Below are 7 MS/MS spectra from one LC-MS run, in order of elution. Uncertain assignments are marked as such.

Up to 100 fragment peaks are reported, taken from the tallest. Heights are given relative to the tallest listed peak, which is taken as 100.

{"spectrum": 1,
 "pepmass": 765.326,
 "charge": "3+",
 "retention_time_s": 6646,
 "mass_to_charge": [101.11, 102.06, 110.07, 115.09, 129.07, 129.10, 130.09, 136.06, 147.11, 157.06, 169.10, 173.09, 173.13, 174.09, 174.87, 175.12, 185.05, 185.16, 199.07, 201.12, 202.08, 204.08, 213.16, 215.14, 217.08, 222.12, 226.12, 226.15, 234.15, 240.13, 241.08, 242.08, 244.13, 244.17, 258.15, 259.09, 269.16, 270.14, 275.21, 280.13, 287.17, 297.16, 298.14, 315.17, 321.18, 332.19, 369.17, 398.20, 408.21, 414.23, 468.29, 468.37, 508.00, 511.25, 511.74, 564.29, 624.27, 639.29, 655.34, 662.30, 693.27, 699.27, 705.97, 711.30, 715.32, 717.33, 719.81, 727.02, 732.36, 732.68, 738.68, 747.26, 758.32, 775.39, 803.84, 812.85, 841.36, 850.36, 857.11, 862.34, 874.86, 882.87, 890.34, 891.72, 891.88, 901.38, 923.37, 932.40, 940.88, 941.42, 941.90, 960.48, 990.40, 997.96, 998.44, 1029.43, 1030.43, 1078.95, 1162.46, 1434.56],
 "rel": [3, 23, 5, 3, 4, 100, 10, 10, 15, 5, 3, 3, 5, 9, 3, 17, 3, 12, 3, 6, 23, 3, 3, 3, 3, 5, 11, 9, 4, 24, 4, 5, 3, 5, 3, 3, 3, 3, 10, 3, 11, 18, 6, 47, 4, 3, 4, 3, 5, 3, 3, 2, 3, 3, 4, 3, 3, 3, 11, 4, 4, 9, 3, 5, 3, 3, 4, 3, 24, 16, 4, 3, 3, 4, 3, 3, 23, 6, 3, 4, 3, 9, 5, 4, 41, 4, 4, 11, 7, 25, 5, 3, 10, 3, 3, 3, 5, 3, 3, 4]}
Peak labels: y1 = 147.11, y2 = 234.15, y3 = 321.18, y4 = 408.21, y7 = 639.29, y17++ = 890.34, y19++ = 990.40, b2 = 202.08, b3 = 315.17, b4 = 414.23, y1-H2O = 129.10, y1-NH3 = 130.09, y13-H3PO4++ = 662.30, y14-H3PO4++ = 719.81, y16-H3PO4++ = 812.85, y17-H3PO4++ = 841.36, y18-H3PO4++ = 891.88, y19-H3PO4++ = 941.42, y20-H3PO4++ = 997.96, b2-NH3 = 185.05, b3-H2O = 297.16, b3-NH3 = 298.14, a2 = 174.09, a3 = 287.17, internal-VTG-H2O = 240.13, internal-VTG = 258.15, imm. K = 101.11, imm. E = 102.06
Top candidate: NSLVTGGEDDRMS[+79.9663]VNSGSSSSK (70%); NSLVTGGEDDRMSVNS[+79.9663]GSSSSK (20%); NSLVTGGEDDRMSVNSGS[+79.9663]SSSK (10%)

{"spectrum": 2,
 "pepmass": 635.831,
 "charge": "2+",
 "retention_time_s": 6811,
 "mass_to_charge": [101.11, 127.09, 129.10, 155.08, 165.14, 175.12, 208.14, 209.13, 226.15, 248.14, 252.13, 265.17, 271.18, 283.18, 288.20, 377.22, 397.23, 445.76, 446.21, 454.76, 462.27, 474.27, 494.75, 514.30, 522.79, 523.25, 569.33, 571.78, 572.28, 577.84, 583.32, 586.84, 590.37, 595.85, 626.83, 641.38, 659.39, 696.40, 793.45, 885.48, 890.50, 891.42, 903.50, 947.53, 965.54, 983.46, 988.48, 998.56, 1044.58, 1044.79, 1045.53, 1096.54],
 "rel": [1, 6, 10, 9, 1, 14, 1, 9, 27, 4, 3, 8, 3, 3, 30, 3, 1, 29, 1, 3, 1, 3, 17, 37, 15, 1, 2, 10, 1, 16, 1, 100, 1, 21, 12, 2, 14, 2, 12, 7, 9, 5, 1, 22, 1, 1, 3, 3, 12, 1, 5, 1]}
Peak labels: y1 = 175.12, y2 = 288.20, y4 = 514.30, y7 = 891.42, y8 = 988.48, y8++ = 494.75, y9++ = 523.25, y10++ = 571.78, b2 = 226.15, b3 = 283.18, b6 = 590.37, b9 = 983.46, b10 = 1096.54, y2-NH3 = 271.18, y5-H3PO4 = 583.32, y6-H3PO4 = 696.40, y7-H3PO4 = 793.45, y7-H3PO4++ = 397.23, y8-H3PO4 = 890.50, y8-H3PO4++ = 445.76, y9-H3PO4 = 947.53, y9-H3PO4++ = 474.27, y10-H3PO4 = 1044.58, y10-H3PO4++ = 522.79, b2-H2O = 208.14, b2-NH3 = 209.13, b3-H2O = 265.17, b7-H3PO4 = 659.39, b9-H3PO4 = 885.48, b10-H3PO4 = 998.56, a1 = 101.11, precursor-H3PO4++ = 586.84, precursor-H2O++ = 626.83, internal-PG-CO = 127.09, internal-PG = 155.08, internal-PGP = 252.13, internal-PGPPL = 462.27
Top candidate: KPGPPLS[+79.9663]PEIR (99%)

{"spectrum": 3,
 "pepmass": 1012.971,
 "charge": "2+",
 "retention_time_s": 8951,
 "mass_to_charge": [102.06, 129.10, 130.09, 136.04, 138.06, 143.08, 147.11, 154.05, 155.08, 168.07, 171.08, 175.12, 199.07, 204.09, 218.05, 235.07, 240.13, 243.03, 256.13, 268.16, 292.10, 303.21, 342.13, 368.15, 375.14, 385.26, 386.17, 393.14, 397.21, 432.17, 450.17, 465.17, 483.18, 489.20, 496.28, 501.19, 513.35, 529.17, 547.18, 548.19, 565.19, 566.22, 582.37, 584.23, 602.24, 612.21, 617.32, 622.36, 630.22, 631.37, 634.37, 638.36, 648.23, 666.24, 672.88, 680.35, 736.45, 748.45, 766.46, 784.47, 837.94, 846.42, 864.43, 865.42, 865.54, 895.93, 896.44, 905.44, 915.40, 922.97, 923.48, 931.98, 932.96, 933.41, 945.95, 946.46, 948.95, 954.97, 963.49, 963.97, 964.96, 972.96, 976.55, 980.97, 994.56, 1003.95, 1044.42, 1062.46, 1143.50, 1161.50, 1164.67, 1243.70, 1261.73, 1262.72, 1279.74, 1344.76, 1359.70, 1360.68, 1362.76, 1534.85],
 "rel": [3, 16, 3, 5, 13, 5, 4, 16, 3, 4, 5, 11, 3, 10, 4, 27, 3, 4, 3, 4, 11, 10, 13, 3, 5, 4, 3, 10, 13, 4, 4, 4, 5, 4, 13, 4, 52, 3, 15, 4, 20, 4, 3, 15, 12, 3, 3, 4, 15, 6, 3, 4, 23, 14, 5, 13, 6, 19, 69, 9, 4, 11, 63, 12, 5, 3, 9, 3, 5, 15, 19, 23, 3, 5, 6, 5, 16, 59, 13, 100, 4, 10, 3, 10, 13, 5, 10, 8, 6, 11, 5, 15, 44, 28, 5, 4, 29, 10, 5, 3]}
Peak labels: y1 = 147.11, y2 = 303.21, y4 = 513.35, y5 = 680.35, y7 = 864.43, y8 = 963.49, y12 = 1359.70, y17++ = 895.93, b2 = 235.07, b3 = 292.10, b4 = 393.14, b5 = 450.17, b6 = 565.19, b7 = 666.24, b12 = 1161.50, y1-H2O = 129.10, y1-NH3 = 130.09, y5-H3PO4 = 582.37, y7-H3PO4 = 766.46, y7-H2O = 846.42, y8-NH3 = 946.46, y9-H3PO4 = 994.56, y11-H3PO4 = 1164.67, y12-H3PO4 = 1261.73, y12-H3PO4++ = 631.37, y13-H3PO4 = 1362.76, b2-CH4SO = 171.08, b4-H2O = 375.14, b5-CH4SO = 386.17, b6-CH4SO = 501.19, b6-H2O = 547.18, b7-H2O = 648.23, b10-H2O = 915.40, b11-H2O = 1044.42, b12-H2O = 1143.50, precursor-H3PO4++ = 963.97, precursor-CH4SO++ = 980.97, internal-PG = 155.08, internal-TPG = 256.13, internal-PGL = 268.16, internal-PGLE = 397.21, internal-SS[+79.9663]PL = 465.17, internal-PGLEV = 496.28, imm. E = 102.06
Top candidate: SM[+15.9949]GTGDTPGLEVPSS[+79.9663]PLRK (95%)

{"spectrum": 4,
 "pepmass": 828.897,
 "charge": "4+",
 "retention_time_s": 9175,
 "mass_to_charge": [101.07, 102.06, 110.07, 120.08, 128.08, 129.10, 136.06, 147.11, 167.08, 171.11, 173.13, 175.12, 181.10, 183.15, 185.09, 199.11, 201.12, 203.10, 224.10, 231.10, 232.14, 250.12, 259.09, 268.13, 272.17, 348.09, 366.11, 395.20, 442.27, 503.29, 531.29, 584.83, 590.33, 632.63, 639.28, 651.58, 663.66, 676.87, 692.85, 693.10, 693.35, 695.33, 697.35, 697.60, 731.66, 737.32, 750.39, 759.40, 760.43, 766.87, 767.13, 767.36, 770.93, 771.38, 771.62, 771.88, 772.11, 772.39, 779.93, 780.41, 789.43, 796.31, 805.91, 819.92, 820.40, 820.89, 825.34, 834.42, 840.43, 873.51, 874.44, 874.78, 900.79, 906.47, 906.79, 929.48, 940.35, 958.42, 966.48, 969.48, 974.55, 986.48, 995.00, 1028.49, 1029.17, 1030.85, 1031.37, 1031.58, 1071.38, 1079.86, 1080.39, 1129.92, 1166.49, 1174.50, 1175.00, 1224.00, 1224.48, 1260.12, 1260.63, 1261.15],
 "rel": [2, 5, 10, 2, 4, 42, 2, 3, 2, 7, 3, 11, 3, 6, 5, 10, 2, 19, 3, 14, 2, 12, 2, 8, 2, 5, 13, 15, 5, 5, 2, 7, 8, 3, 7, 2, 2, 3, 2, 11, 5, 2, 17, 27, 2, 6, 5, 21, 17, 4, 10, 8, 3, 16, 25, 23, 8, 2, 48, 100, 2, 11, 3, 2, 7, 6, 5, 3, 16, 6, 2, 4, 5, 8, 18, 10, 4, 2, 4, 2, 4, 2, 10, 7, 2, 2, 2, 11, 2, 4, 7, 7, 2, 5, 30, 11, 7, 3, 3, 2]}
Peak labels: y1 = 175.12, y2 = 232.14, y5 = 503.29, y6 = 590.33, y8 = 760.43, y9 = 873.51, y10 = 974.55, y11 = 1031.58, y12++ = 584.83, y14++ = 676.87, y17++ = 805.91, y18++ = 874.44, y20++ = 966.48, y21++ = 995.00, y21+++ = 663.66, y26++ = 1260.12, y26+++ = 840.43, y28+++ = 906.47, y31++++ = 771.38, b2 = 231.10, y21-NH3++ = 986.48, a2 = 203.10, imm. E = 102.06, imm. H = 110.07, imm. F = 120.08, y31++++ M+1 = 771.62, y31++++ M+2 = 771.88, y28+++ M+1 = 906.79
Top candidate: TEPTS[+79.9663]PTPSAFKGPSHSGNPSHGTLGLSGTLGR (60%); TEPTSPT[+79.9663]PSAFKGPSHSGNPSHGTLGLSGTLGR (20%); TEPT[+79.9663]SPTPSAFKGPSHSGNPSHGTLGLSGTLGR (10%); TEPTSPTPS[+79.9663]AFKGPSHSGNPSHGTLGLSGTLGR (5%)

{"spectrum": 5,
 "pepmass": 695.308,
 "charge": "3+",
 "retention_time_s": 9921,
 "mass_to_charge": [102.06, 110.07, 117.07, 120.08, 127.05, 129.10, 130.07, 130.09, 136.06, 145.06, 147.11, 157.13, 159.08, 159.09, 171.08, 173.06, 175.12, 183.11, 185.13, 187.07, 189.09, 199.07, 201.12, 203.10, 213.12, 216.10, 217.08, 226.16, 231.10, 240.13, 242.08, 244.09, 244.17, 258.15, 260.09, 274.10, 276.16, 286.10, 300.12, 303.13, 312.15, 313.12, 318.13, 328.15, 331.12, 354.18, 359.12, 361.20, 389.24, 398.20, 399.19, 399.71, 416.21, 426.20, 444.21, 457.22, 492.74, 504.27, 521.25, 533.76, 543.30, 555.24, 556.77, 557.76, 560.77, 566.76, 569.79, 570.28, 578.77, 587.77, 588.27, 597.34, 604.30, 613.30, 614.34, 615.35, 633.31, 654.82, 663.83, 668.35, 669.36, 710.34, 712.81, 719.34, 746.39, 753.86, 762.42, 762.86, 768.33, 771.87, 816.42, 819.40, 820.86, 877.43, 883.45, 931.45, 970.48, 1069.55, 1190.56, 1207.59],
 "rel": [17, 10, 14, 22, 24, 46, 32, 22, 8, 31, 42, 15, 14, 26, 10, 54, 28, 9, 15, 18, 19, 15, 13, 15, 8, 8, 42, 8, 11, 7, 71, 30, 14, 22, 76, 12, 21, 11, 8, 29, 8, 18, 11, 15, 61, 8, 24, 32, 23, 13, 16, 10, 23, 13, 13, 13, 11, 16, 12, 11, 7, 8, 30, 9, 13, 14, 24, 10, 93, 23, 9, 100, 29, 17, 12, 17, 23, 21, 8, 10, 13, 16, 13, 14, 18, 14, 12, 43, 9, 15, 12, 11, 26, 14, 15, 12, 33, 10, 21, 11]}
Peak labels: y1 = 147.11, y2 = 276.16, y3 = 389.24, y4 = 504.27, y5 = 633.31, y6 = 746.39, y7 = 883.45, y8 = 970.48, y9 = 1069.55, y12++ = 712.81, y14++ = 820.86, b2 = 145.06, b3 = 260.09, b4 = 331.12, b5 = 444.21, y1-H2O = 129.10, y1-NH3 = 130.09, y2-H2O = 258.15, y10-H3PO4++ = 569.79, y11-H3PO4++ = 613.30, y12-H3PO4++ = 663.83, y13-H2O++ = 768.33, y14-H3PO4++ = 771.87, b2-H2O = 127.05, b3-H2O = 242.08, b4-H2O = 313.12, b5-H2O = 426.20, a2 = 117.07, a4 = 303.13, a5 = 416.21, internal-SDA = 274.10, internal-SET-H2O = 300.12, internal-SET = 318.13, imm. E = 102.06, imm. H = 110.07
Top candidate: GSDALSETSS[+79.9663]VSHIEDLEK (85%); GSDALSETS[+79.9663]SVSHIEDLEK (10%)

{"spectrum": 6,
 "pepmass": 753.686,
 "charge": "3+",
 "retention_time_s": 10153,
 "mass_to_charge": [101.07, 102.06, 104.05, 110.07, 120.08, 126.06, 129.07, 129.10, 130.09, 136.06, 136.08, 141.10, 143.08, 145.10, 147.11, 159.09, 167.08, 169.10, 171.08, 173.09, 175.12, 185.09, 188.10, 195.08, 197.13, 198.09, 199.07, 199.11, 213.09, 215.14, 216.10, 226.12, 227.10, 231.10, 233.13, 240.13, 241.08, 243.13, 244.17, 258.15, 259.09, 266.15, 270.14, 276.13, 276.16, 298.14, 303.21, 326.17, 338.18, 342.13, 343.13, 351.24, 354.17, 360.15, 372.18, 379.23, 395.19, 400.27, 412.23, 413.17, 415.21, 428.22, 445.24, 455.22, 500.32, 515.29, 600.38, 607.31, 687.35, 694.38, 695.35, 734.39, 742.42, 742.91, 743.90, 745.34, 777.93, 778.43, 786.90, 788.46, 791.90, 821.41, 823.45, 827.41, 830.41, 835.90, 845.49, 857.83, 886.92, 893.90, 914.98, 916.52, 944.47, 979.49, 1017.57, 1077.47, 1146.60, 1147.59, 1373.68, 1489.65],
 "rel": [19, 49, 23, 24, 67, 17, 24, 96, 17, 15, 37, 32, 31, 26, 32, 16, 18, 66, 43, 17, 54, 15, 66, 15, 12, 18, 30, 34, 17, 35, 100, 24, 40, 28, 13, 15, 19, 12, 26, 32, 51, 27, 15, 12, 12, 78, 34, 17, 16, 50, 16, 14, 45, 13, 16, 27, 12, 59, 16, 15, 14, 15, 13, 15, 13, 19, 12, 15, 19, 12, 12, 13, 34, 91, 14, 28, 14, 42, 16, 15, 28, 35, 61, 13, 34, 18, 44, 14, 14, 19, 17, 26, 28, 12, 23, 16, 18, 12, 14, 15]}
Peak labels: y1 = 147.11, y3 = 415.21, y7 = 823.45, y7++ = 412.23, y9 = 1077.47, y13 = 1489.65, y13++ = 745.34, y16++ = 893.90, b2 = 216.10, b4 = 360.15, y1-H2O = 129.10, y1-NH3 = 130.09, y9-H3PO4 = 979.49, b2-H2O = 198.09, b2-NH3 = 199.07, b4-H2O = 342.13, b4-NH3 = 343.13, b5-H2O = 455.22, a2 = 188.10, internal-SGL-H2O = 240.13, internal-SGL = 258.15, internal-PAE = 298.14, internal-PAEP = 395.19, imm. E = 102.06, imm. M = 104.05, imm. H = 110.07
Top candidate: NTSGLPAEPESVSS[+79.9663]PPTLHMK (70%); NTSGLPAEPESVS[+79.9663]SPPTLHMK (15%)

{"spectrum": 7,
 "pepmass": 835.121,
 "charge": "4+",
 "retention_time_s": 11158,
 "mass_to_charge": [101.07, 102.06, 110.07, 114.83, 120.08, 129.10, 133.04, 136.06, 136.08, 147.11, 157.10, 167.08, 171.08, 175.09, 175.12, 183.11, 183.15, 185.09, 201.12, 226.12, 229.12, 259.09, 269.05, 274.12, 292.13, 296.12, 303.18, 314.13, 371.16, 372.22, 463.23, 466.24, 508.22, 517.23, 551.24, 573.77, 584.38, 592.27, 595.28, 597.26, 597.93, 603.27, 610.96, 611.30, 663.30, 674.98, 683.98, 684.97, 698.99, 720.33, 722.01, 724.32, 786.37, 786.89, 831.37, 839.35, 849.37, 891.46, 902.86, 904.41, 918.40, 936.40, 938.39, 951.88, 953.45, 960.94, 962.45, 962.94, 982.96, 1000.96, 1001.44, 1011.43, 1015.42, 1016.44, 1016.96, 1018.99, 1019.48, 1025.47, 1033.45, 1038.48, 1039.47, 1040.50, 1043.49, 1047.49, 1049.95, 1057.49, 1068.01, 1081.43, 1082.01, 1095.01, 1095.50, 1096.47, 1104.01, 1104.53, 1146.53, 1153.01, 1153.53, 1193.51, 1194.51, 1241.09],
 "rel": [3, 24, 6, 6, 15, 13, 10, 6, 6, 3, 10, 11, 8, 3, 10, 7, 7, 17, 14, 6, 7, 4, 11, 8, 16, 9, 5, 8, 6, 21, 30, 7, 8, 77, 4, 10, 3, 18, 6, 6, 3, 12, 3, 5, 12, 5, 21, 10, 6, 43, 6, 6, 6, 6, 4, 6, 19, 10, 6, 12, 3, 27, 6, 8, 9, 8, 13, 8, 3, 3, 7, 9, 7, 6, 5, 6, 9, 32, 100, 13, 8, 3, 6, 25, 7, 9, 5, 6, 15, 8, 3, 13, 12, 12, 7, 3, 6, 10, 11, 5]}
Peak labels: y1 = 175.12, y5 = 463.23, y6 = 592.27, y7 = 663.30, y8 = 720.33, y9 = 849.37, y10 = 936.40, y11 = 1033.45, y11++ = 517.23, y12 = 1146.53, y12++ = 573.77, y24++ = 1241.09, b2 = 269.05, b16+++ = 597.26, b19++ = 1096.47, b20++ = 1153.01, y9-H2O = 831.37, y10-H2O = 918.40, y11-H2O++ = 508.22, y22-NH3++ = 1153.53, b2-H3PO4 = 171.08, b18-H3PO4++ = 982.96, b19-H3PO4++ = 1047.49, b20-H3PO4++ = 1104.01, internal-SP-CO = 157.10, internal-SP-H2O = 167.08, internal-IS-H2O = 183.11, internal-SP = 185.09, internal-IS = 201.12, internal-C[+57.0215]L = 274.12, internal-PSE-H2O = 296.12, internal-PSE = 314.13, internal-PSEG = 371.16, imm. E = 102.06, imm. H = 110.07, imm. C(cam) = 133.04
Top candidate: TS[+79.9663]PC[+57.0215]SMISAHSPRPLSC[+57.0215]LELPSEGAEGSGSR (80%); T[+79.9663]SPC[+57.0215]SMISAHSPRPLSC[+57.0215]LELPSEGAEGSGSR (5%)

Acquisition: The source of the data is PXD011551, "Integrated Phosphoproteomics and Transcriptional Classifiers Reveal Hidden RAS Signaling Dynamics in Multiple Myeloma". The sample was prepared from Homo sapiens. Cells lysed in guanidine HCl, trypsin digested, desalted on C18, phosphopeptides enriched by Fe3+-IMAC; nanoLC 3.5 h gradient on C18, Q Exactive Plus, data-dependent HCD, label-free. Sample details: health: multiple myeloma; strain: AMO-1; extract: phosphopeptide enrichment (Fe3+-IMAC). Digested with trypsin. The fragmentation method was HCD, and the measurements were made on Q Exactive Plus.